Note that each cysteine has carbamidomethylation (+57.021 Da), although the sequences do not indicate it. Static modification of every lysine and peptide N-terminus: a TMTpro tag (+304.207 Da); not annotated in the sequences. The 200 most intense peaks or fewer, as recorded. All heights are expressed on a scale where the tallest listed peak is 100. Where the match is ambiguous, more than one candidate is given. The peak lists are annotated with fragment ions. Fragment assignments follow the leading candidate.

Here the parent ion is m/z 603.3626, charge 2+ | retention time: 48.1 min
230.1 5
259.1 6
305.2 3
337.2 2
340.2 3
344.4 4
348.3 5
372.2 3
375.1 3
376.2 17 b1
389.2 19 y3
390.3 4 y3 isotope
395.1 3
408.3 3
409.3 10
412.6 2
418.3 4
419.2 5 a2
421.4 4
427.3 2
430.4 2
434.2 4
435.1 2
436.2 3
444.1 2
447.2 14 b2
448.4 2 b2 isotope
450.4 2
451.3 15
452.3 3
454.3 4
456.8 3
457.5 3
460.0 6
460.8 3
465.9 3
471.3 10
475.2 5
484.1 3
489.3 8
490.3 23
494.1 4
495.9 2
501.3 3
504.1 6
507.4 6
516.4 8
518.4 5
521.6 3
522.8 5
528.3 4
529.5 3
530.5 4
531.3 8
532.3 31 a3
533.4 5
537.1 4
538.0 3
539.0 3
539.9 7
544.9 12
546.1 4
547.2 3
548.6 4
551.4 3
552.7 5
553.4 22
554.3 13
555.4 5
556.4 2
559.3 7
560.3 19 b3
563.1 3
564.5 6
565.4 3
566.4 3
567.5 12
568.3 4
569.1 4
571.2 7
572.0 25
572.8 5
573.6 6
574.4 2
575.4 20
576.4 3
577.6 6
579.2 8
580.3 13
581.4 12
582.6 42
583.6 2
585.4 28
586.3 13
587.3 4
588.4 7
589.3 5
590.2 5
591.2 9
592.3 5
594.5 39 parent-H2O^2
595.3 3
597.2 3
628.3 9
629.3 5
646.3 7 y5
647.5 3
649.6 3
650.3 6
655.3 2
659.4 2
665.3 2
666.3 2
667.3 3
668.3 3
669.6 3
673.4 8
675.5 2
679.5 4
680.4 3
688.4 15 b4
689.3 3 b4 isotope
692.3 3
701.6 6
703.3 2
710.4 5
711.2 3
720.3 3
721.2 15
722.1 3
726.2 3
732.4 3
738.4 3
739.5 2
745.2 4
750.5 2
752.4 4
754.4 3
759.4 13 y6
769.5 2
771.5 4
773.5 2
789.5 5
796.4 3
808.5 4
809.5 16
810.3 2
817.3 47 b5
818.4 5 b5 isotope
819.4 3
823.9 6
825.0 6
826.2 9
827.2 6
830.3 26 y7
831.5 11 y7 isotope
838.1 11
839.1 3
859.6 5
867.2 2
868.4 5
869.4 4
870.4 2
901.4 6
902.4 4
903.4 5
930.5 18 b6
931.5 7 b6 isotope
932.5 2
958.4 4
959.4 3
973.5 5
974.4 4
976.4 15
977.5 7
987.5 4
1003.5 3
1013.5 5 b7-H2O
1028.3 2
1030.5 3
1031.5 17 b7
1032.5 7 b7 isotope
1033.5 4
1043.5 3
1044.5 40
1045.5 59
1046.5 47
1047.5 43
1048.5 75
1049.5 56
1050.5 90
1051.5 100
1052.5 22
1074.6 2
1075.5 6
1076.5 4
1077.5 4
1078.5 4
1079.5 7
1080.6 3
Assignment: AALQELTR
Confidence: high
Chemical formula: C46[13C]7H93N13[15N]2O16; Calculated mass: 1204.7100 Da; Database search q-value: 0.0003; Source protein: DNA-directed RNA polymerase I subunit RPA2 (POLR1B, Q9H9Y6); Residues: 33-40; Measured neutral mass: 1204.711 Da; Order not shown by the fragments: none

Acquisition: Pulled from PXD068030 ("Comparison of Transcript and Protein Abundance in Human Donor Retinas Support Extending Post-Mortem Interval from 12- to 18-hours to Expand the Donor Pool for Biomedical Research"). Material from Homo sapiens was analysed. Sample conditions: material: retina (macular punch inferior to fovea); mixed in multiplex: post-mortem interval 12 h and 18 h, 7 donors; fraction: high pH fraction 23% acetonitrile. Proteolysis was carried out with trypsin. The peptide ions were fragmented by CID; the mass spectrometer was Orbitrap Eclipse. Fragment m/z values are accurate only to about 0.5.